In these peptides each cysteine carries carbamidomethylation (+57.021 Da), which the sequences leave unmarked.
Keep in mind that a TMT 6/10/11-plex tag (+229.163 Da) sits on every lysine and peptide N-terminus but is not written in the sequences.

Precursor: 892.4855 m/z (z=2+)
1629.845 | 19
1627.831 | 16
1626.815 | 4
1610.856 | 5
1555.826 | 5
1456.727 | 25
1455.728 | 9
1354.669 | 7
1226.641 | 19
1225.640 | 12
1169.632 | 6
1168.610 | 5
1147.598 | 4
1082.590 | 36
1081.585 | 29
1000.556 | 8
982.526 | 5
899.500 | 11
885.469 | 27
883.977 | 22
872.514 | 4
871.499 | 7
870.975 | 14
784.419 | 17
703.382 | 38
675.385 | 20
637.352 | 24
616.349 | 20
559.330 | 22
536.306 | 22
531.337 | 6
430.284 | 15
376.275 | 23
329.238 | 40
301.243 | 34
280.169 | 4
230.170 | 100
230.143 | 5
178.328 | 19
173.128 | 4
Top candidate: VTEGSPVTFTCK
Estimated confidence: confident, 99%
Also possible: n/a
Molecular formula: C73[13C]8H132N16[15N]2O24S | Explained intensity: 78% | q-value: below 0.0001 | Protein match: Myopalladin (MYPN, Q86TC9) | Protein positions: 956-967 | Stretches of unproven order: P6-V7
Annotated peaks: tag ion = 230.17, b1 = 329.24, b5 = 703.38, y7 isotope = 1082.59, a1 = 301.24, y7 = 1081.59, y5 = 885.47, y3 = 637.35, y1 = 376.28, b3 = 559.33, y2 = 536.31, precursor-NH3++ = 883.98, a5 = 675.39, b4 = 616.35, y4 = 784.42, b2 = 430.28, y9 = 1225.64, b7 = 899.50, y11 = 1455.73, b8 = 1000.56, a7 = 871.50, y10 = 1354.67, a3 = 531.34, b8-H2O = 982.53, y8 = 1168.61

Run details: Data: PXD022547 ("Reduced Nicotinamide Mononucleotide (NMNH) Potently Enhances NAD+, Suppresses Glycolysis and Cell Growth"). In terms of species, the sample is from Homo sapiens. Digestion enzyme: trypsin. Spectra were acquired by HCD fragmentation; the instrument was Orbitrap Fusion Lumos.